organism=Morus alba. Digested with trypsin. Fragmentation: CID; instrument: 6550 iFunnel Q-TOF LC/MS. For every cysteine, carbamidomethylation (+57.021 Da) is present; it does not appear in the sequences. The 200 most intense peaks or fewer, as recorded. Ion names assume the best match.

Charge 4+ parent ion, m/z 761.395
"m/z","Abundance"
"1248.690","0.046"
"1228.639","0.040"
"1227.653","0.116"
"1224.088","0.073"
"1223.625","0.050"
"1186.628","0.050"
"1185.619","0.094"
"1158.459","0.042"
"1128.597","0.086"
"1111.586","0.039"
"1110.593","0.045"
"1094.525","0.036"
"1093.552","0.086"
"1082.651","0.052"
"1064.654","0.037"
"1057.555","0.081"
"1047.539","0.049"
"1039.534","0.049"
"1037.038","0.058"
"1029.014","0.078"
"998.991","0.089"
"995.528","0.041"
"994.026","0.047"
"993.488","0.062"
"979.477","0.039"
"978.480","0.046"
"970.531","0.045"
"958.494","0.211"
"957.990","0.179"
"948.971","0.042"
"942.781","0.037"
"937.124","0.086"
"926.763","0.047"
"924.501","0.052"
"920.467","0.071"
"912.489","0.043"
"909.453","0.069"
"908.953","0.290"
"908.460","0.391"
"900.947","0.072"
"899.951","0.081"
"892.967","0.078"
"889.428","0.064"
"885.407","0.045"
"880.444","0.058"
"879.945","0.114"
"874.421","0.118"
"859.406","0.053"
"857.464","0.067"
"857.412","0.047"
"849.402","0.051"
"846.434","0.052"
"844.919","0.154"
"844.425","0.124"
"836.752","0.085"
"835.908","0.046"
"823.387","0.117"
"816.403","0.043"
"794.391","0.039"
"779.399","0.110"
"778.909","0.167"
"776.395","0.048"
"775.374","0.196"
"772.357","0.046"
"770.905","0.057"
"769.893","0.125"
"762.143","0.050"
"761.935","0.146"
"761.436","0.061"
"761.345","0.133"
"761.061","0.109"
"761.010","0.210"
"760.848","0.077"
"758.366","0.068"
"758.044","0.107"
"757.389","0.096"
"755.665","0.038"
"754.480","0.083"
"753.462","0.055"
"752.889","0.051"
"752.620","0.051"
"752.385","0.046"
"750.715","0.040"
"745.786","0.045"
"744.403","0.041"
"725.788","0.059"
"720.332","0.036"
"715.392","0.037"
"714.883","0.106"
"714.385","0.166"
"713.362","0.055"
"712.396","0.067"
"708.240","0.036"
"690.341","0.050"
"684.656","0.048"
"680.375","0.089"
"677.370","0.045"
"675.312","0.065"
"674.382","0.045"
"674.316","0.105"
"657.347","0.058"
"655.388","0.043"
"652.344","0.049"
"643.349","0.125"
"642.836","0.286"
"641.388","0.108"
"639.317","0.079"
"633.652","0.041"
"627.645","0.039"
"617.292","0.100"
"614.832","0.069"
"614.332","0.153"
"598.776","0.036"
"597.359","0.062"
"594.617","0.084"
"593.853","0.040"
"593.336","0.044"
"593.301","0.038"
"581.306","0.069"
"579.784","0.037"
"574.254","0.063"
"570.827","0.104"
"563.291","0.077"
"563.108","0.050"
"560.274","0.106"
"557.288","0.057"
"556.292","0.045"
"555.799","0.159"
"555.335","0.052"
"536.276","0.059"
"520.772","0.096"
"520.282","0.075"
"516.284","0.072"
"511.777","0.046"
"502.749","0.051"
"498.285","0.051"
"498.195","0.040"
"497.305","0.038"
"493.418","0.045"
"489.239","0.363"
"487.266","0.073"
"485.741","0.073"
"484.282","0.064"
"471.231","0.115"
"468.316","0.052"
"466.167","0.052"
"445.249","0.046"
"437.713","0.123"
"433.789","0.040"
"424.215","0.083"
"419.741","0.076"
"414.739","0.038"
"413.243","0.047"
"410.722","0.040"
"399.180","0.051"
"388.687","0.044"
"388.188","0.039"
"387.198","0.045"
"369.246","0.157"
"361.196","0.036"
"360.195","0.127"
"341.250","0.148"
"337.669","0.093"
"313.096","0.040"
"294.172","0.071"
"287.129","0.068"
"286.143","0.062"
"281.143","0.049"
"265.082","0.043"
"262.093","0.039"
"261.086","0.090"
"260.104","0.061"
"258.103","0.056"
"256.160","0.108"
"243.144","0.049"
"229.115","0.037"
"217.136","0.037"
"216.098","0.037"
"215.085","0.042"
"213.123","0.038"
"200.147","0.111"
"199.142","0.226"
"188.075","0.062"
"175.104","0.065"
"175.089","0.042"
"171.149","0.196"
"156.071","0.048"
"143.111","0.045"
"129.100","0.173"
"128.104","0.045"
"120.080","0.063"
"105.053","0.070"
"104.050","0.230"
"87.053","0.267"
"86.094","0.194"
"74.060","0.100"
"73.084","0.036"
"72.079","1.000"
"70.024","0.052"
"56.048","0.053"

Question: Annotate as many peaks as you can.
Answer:
mz,ion
72.079,Imm-V
74.060,Imm-T
86.094,Imm-L/I
104.050,Imm-M
171.149,a2
199.142,b2
216.098,internal TN
243.144,internal GGK
337.669,y6^2+
360.195,y3
361.196,y3 13C
369.246,b4
388.188,y7^2+
471.231,y4-H2O
484.282,b5
489.239,y4
536.276,y10-NH3^2+
560.274,y5
563.291,y16^3+
597.359,b6
674.316,y6
677.370,y13-NH3^2+
714.385,y14^2+
714.883,y14^2+ 13C
769.893,y15-H2O^2+
775.374,y7
778.909,y15^2+
835.908,y16-NH3^2+
844.425,y16^2+
857.412,y8-NH3
874.421,y8
879.945,y17^2+
880.444,y17^2+ 13C
899.951,y18-NH3^2+
908.460,y18^2+
920.467,b20-H2O^2+
948.971,y19-H2O^2+
957.990,y19^2+
958.494,y19^2+ 13C
970.531,b10
993.488,y20^2+
1037.038,y21^2+
1039.534,b11-H2O
1057.555,b11
1110.593,b12-H2O
1128.597,b12
1185.619,y11
1186.628,y11 13C
1223.625,y25^2+
1227.653,b13

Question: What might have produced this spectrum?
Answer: VVGIDLGTTNSAVGAMEGGKPTIVTNAEGQR (secure)

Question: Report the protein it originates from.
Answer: Stromal 70 kDa heat shock-related protein (L484_002330, W9R0D5, Morus notabilis), residues 69 to 99 (other genes whose proteins hold it: 1).